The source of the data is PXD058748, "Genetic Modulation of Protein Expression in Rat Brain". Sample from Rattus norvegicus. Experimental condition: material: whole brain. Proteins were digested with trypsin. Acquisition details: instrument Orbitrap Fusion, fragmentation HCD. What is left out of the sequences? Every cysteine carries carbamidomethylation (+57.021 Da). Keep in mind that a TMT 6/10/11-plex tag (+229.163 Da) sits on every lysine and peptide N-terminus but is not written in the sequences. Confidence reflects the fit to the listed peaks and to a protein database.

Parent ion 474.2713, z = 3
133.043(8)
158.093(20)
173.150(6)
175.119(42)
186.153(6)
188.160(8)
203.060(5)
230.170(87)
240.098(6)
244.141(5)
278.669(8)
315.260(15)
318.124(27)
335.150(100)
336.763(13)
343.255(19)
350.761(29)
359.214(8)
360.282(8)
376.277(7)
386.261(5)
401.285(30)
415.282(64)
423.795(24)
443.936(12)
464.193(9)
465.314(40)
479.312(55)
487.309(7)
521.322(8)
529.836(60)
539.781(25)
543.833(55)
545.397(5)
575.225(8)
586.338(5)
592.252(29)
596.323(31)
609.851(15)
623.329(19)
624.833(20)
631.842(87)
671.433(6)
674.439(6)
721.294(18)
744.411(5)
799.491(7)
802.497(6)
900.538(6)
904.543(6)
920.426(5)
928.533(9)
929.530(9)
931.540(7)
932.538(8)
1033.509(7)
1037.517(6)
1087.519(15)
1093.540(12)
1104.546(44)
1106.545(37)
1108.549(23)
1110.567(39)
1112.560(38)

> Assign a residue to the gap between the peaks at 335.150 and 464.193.
The gap amounts to 129.043; the matching residue is glutamate (E) at residue mass 129.043.

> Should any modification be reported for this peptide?
No reportable modification.

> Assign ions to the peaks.
* 175.119 = y1
* 335.150 = y2
* 464.193 = y3
* 592.252 = y4
* 721.294 = y5
* 539.781 = y6++
* 343.255 = b1
* 350.761 = b2++
* 415.282 = b3++
* 479.312 = b4++
* 543.833 = b5++
* 158.093 = y1-NH3
* 318.124 = y2-NH3
* 575.225 = y4-NH3
* 315.260 = a1
* 744.411 = internal-KEQE
* 133.043 = imm C(cam)
* 230.170 = tag ion

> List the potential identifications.
LKEQECR
Certainty: 0.99

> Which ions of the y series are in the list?
y1, y2, y3, y4, y5 and y6.

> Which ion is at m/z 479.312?
The ion b4++ accounts for m/z 479.312: the first 4 residues (LKEQ), charge 2+.